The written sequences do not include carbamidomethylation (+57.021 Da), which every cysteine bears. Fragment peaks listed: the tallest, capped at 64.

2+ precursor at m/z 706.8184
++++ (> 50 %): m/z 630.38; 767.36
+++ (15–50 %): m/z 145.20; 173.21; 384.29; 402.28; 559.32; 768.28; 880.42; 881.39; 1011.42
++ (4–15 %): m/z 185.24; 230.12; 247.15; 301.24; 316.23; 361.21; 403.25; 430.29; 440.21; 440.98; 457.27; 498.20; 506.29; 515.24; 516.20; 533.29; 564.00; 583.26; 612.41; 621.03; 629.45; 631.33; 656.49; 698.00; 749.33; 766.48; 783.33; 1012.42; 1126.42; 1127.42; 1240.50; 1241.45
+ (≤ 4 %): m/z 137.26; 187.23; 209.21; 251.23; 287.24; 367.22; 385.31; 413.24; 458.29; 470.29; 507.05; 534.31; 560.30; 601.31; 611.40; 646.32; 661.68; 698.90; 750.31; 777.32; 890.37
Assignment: TANDMIHAENMR[Label:13C(6)15N(4)]
Estimated confidence: 0.99
PTMs: a heavy SILAC label on R12
Molecular formula: C49[13C]6H91N15[15N]4O20S2
Calculated mass: 1411.6212 Da
Bonds covered: 11 of 11
Protein: Moesin (MSN, P26038)
Taxon: Homo sapiens
Ions assigned:
145.20 a2
173.21 b2
185.24 y1
287.24 b3
316.23 y2
384.29 y6(2+) or b4-H2O
402.28 b4
403.25 b4 13C
413.24 y3-NH3
430.29 y3
506.29 y8(2+)
515.24 b5-H2O
533.29 b5
534.31 b5 13C
559.32 y4
560.30 y4 13C
564.00 y9(2+)
621.03 y10(2+)
629.45 b6-NH3
630.38 y5
631.33 y5 13C
646.32 b6
656.49 y11(2+)
698.00 p-H2O(2+)
749.33 y6-H2O
766.48 b7-NH3
767.36 y6
768.28 y6 13C
783.33 b7
880.42 y7
881.39 y7 13C
1011.42 y8
1012.42 y8 13C
1126.42 y9
1127.42 y9 13C
1240.50 y10
1241.45 y10 13C

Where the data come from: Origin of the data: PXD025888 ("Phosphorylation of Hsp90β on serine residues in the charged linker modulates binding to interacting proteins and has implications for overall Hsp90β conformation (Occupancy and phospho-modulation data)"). Species: Homo sapiens. These spectra were measured on Orbitrap Fusion. MS2 resolution: low (0.5 m/z tolerance).